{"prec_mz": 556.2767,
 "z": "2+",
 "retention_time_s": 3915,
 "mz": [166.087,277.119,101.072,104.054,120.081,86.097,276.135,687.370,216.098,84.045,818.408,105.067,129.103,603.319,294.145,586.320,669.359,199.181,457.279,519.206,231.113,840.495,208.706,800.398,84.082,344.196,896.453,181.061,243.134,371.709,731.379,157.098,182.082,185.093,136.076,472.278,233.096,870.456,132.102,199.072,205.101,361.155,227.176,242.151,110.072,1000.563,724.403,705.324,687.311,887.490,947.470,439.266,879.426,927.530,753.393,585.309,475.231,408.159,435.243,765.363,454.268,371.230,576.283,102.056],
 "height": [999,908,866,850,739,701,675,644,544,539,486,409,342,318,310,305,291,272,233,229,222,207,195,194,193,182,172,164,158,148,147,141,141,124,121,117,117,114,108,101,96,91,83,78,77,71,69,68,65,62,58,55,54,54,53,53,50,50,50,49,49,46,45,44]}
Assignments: 166.087 (y1+ +F) | 294.145 (y2+ +Q) | 896.453 (y7+) | 216.098 (b2+ +SQ) | 344.196 (b3+ +K) | 457.279 (b4+ +I) | 586.320 (b5+ +E) | 687.370 (b6+ +T) | 818.408 (b7+ +M) | 276.135 (y2-H2O+) | 277.119 (y2-NH3+) | 408.159 (y3-NH3+) | 879.426 (y7-NH3+) | 199.072 (b2-NH3+) | 439.266 (b4-H2O+) | 669.359 (b6-H2O+) | 800.398 (b7-H2O+) | 205.101 (TM-CO internal) | 233.096 (TM internal) | 243.134 (IE internal) | 361.155 (TMQ internal) | 371.230 (KIE internal) | 472.278 (KIET internal) | 84.045 (E-H2O immonium) | 84.082 (K-NH3 immonium) | 86.097 (L/I immonium) | 101.072 (Q immonium) | 102.056 (E immonium) | 104.054 (M immonium) | 120.081 (F immonium)
Best candidate: SQKIETMQF [99%]
Molecular formula: C48H78N12O16S | Error: +0.8 ppm | Cleavages seen: 7 of 8 | Protein match: A-kinase anchor protein 9 (AKAP9, Q99996) | Species: Homo sapiens | Observed mass: 1110.539 Da

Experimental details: The origin of the sample is Homo sapiens. Conditions of this sample: material: ovarian tumor tissue; clinical group: high-grade serous ovarian carcinoma; extract: MHC class I immunoprecipitated peptides (W6/32). Prep note: protease digestion skipped. Instrument used: Q Exactive HF.